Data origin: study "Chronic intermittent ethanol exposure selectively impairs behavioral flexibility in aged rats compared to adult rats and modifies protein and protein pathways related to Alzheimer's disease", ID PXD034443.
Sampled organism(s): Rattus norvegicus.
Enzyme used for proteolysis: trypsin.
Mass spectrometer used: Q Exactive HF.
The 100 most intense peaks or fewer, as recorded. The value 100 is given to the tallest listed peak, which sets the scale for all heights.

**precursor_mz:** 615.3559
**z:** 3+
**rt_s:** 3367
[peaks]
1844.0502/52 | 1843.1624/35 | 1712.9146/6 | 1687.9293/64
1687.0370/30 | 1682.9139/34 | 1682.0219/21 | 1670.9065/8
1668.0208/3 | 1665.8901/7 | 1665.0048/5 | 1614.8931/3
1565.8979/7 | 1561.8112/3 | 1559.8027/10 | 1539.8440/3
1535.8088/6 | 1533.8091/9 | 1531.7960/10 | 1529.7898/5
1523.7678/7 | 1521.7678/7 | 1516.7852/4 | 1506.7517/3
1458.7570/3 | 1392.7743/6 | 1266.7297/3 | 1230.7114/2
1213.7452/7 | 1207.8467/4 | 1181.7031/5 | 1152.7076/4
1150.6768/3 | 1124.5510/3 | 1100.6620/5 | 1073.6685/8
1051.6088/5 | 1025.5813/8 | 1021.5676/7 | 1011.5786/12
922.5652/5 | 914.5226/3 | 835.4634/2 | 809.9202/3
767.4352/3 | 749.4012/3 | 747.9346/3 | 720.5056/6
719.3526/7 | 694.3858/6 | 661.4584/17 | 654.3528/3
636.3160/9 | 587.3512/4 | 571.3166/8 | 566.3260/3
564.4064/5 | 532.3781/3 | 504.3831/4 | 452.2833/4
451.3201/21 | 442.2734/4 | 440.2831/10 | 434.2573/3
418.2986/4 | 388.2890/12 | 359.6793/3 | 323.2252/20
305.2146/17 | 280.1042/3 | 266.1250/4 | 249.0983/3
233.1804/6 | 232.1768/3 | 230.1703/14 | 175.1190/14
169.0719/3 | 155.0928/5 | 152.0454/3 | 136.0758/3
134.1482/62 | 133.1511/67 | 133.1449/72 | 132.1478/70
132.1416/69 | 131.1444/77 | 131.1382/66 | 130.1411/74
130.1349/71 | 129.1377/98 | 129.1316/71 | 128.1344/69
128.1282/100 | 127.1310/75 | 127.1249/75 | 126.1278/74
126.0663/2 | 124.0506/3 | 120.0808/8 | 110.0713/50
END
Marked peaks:
175.1190 y1
720.5056 y3
922.5652 y5
1051.6088 y6
1150.6768 y7
1392.7743 y9
452.2833 b1
566.3260 b2
694.3858 b3
1124.5510 b7
1539.8440 b8-NH3
1844.0502 precursor
120.0808 imm. F
305.2146 cleaved tag
126.1278 reporter
127.1249 reporter
127.1310 reporter
128.1282 reporter
128.1344 reporter
129.1316 reporter
129.1377 reporter
130.1349 reporter
130.1411 reporter
131.1382 reporter
131.1444 reporter
132.1416 reporter
132.1478 reporter
133.1449 reporter
133.1511 reporter
134.1482 reporter
Potential peptides:
1. [TMTpro]-FNQVESDK[TMTpro]LR 90%
Theoretical neutral mass: 1843.0449 Da; Intensity explained: 68%; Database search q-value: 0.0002; Taxon: Rattus norvegicus